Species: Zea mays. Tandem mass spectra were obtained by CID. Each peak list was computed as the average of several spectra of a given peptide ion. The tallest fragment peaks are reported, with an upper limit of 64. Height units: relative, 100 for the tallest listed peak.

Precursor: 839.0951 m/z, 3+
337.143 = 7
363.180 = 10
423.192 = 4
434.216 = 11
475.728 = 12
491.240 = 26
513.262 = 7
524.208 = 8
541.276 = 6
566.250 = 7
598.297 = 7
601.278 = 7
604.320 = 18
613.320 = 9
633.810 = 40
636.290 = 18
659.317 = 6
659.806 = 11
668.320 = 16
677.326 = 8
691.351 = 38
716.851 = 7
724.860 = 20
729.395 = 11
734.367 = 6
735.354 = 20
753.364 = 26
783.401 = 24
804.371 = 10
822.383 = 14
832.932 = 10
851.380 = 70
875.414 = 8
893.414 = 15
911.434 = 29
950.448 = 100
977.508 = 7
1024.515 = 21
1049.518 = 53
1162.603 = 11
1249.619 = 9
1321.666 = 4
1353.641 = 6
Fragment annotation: 337.143 is b3-H2O; 363.180 is y3; 434.216 is y4; 475.728 is y9++; 491.240 is y5; 604.320 is y6; 636.290 is b6-H2O; 691.351 is y7; 735.354 is b7-H2O; 753.364 is b7; 822.383 is b8-H2O; 851.380 is y8; 893.414 is b9-H2O; 911.434 is b9; 950.448 is y9; 1024.515 is b10; 1049.518 is y10; 1162.603 is y11; 1249.619 is y12; 1353.641 is b14
Best match: EPQEGIVSAIGNASLVVC(cam)SIGASEK (near certain, 99%)
Mods: carbamidomethylation on C18
Chemical formula: C106H179N29O39S
Matched intensity: 68%
Bond coverage: 13 of 24
Residues whose order the peaks leave open: E1-V7, S8-A9, G11-A13, S23-K25